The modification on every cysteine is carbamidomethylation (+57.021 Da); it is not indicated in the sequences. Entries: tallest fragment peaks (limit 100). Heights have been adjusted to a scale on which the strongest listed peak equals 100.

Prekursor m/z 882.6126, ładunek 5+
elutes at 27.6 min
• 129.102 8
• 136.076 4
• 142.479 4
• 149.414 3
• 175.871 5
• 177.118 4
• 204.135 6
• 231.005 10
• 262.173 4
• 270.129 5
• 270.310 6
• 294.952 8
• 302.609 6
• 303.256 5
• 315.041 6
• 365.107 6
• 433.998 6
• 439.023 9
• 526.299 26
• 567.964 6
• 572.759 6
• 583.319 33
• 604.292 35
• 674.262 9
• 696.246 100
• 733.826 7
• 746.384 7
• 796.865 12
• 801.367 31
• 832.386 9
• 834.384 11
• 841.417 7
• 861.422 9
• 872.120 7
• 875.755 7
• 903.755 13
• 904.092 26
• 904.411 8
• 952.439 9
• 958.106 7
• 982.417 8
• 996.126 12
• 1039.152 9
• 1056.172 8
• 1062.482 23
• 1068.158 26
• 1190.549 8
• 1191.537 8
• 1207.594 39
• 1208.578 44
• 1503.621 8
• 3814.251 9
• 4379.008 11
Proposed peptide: KQPHGGQQKPSYGSGYQSHQGQQQSYNQSPYSNYGPPQGK with an M+1 precursor
Confidence: toss-up, 55%
Peak labels:
y_1-H2O+: 129.102
Y immonium: 136.076
y_2+: 204.135
y_5+: 526.299
y_6+: 583.319
y_11++: 604.292
y_7+: 746.384
b_25+++: 903.755
b_25+++ iso1: 904.092
b_26+++: 958.106
b_27+++: 996.126
y_11-NH3+: 1190.549

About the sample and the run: Source species: Homo sapiens. The digest was prepared with trypsin. The technique used to fragment the peptides was HCD.